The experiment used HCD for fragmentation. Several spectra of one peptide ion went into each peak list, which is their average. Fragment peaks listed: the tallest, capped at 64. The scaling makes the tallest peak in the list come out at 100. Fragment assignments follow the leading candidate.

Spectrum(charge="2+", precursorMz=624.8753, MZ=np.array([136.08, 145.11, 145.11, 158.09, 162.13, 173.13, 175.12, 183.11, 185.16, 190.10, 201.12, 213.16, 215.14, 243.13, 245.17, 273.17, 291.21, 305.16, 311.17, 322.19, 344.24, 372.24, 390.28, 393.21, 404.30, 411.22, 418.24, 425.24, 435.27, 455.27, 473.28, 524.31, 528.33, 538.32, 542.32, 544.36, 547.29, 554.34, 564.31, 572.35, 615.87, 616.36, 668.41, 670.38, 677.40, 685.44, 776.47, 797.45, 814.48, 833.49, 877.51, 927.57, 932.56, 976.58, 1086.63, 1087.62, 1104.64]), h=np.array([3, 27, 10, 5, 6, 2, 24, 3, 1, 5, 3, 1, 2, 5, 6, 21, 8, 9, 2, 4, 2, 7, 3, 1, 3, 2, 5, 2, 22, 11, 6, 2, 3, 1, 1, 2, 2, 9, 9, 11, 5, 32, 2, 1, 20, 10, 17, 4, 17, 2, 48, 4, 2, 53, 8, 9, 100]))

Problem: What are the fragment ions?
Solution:
y1	175.12
y2	322.19
y3	435.27
y4	564.31
y5	677.40
y6	776.47
y7	877.51
y8	976.58
b1	273.17
b2	372.24
b3	473.28
b4	572.35
b5	685.44
b6	814.48
b7	927.57
y1-NH3	158.09
y2-NH3	305.16
y3-NH3	418.24
y4-NH3	547.29
b3-H2O	455.27
b4-H2O	554.34
b5-NH3	668.41
b6-NH3	797.45
a1	245.17
a2	344.24
a4	544.36
precursor-H2O 2+	615.87
precursor-NH3 2+	616.36
internal-VT-CO	173.13
internal-VT-H2O	183.11
internal-VL-CO	185.16
internal-VT	201.12
internal-VL	213.16
internal-LE-CO	215.14
internal-LE	243.13
whole tag	145.11

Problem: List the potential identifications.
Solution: (itraq4)-QVTVLELFR (confidence 99%)

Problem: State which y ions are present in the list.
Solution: y1, y2, y3, y4, y5, y6, y7 and y8.

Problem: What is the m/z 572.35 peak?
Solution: The identity of the m/z 572.35 peak is b4: the first 4 residues (QVTV), charge 1+.

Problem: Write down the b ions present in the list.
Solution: b1, b2, b3, b4, b5, b6 and b7.